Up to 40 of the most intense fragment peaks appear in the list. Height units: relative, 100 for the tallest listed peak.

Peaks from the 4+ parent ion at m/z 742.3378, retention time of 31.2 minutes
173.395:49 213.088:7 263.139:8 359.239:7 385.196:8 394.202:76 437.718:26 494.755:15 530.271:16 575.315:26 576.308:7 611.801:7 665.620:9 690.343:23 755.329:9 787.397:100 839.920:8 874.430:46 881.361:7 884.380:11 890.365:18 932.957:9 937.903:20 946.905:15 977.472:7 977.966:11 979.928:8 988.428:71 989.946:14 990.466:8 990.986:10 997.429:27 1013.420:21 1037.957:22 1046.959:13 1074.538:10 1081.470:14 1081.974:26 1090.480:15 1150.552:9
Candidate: SNHSLTDQ(+0.98)EYEYSHSITVSPDSELAR
Confidence: 0.75
Also possible: SN(+0.98)HSLTDQEYEYSHSITVSPDSELAR, probability 0.15
The doubt is over which residue is modified.
Protein: Putative glutamine amidotransferasec (FEAC_25160, A0A0D8FS27)
Position in protein: 137-162
Protein's organism: Ferrimicrobium acidiphilum
Fragment assignments, assuming the first: 213.088 [int(PD)] | 359.239 [y3] | 385.196 [y7-H2O^2] | 394.202 [y7^2] | 437.718 [y8^2] | 575.315 [y5] | 690.343 [y6] | 755.329 [b7] | 787.397 [y7] | 874.430 [y8] | 881.361 [b15-H2O^2] | 884.380 [b8] | 890.365 [b15^2] | 937.903 [b16-H2O^2] | 946.905 [b16^2] | 977.472 [y17^2] | 977.966 [y17^2 13C] | 988.428 [b17-H2O^2] | 997.429 [b17^2] | 1013.420 [b9] | 1037.957 [b18-H2O^2] | 1046.959 [b18^2] | 1074.538 [y10] | 1081.470 [b19-H2O^2] | 1081.974 [b19-NH3^2] | 1090.480 [b19^2]

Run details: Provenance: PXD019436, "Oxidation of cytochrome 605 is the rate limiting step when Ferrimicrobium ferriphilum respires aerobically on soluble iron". The sample derives from Ferrimicrobium acidiphilum DSM 19497. Recorded for this sample: run type: fraction series; strain: DSM 19497; material: cells; fraction: basic reverse phase fraction 05. The digest was prepared with trypsin. The instrument was Orbitrap Fusion, and the fragmentation method was HCD.